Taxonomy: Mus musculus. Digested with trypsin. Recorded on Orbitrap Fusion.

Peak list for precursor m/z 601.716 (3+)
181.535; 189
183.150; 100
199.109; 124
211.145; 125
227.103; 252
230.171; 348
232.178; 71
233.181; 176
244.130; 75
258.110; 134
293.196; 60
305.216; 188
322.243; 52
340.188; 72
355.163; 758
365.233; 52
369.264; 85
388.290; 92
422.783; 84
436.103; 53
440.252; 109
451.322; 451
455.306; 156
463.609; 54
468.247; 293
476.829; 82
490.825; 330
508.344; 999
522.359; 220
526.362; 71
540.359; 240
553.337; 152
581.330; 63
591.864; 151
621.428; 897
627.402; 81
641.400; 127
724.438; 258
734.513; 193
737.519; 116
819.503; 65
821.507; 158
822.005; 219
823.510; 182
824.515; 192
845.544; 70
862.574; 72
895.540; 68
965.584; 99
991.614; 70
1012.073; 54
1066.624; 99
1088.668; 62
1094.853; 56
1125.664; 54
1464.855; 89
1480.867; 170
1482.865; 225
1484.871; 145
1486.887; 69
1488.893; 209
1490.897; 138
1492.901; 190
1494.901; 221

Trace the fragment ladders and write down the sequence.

Converting the precursor at m/z 601.716 (3+) to neutral mass gives 1802.126 Da.

y-ion series, C-terminus onward, starting at 19.018 (water plus a proton):
y1 451.322: +432.304 = K(+304.21)
y2 522.359: +71.037 = A
y3 621.428: +99.069 = V
y4 724.438: +103.010 = C
y5 823.510: +99.072 = V
y7 965.584: +142.074 = possibly A + A
y8 1066.624: +101.040 = T
MH+ - last y ion: 736.51 = K(+304.21) with the terminal +304.21

Reading, N- to C-terminus: (tmtpro)-K(tmtpro)T[142.074]VCVAK(tmtpro) (unresolved stretches are given as masses).

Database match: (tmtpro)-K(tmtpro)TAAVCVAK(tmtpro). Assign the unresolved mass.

Gap 142.074 -> AA (142.074)
Peptide mass: 1802.127 Da (calculated).

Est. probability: 0.99
Ion assignments: 244.130 (internal-TAA), 305.216 (cleaved tag), 369.264 (b1^2), 451.322 (y1), 455.306 (b3^2), 490.825 (b4^2), 522.359 (y2), 540.359 (b5^2), 591.864 (b6^2), 621.428 (y3), 641.400 (b7^2), 724.438 (y4), 737.519 (b1), 823.510 (y5), 824.515 (y5 isotope), 965.584 (y7), 1066.624 (y8)